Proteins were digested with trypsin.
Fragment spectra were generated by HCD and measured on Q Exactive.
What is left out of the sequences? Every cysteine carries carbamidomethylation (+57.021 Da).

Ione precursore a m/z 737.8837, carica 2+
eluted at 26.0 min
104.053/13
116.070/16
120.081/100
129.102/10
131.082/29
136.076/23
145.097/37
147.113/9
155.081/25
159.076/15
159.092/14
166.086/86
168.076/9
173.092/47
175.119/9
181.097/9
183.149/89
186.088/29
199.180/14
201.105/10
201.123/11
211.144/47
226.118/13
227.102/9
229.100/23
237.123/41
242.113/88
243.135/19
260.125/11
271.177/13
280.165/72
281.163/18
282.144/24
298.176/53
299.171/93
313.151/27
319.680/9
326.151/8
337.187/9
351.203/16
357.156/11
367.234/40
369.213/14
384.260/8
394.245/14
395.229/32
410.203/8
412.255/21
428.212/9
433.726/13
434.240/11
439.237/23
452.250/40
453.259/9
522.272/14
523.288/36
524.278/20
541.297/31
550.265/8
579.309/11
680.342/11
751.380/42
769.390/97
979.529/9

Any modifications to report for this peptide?
No.

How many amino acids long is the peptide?
It has 14 residues.

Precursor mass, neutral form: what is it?
By the relation M = (m/z − 1.00728) × 2, M is 1473.753 Da.

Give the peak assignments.
mz,ion
104.053,immonium M
120.081,immonium F
131.082,internal SA-28
145.097,internal AT-28
155.081,internal AT-18
159.076,internal SA
166.086,y1
168.076,b2-18
173.092,internal AT
183.149,internal PI-28
186.088,b2
201.105,internal PM-28
201.123,internal IS
211.144,internal PI
227.102,internal EP
229.100,internal PM
237.123,y2
242.113,internal SAT-18
243.135,internal IE
260.125,internal SAT
271.177,a3
280.165,internal PIS-18
281.163,b3-18
282.144,b3-17
298.176,internal PIS
299.171,b3
326.151,internal PMP
369.213,internal PISA
384.260,a4
394.245,b4-18
395.229,b4-17
412.255,b4
439.237,internal PMPI
523.288,b5-18
541.297,b5
751.380,b7-18
769.390,b7
979.529,b9

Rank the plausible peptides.
1. QGLIEPMPISATAF 0.99

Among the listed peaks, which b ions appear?
b2, b3, b4, b5, b7 and b9.

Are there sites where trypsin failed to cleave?
No missed cleavages.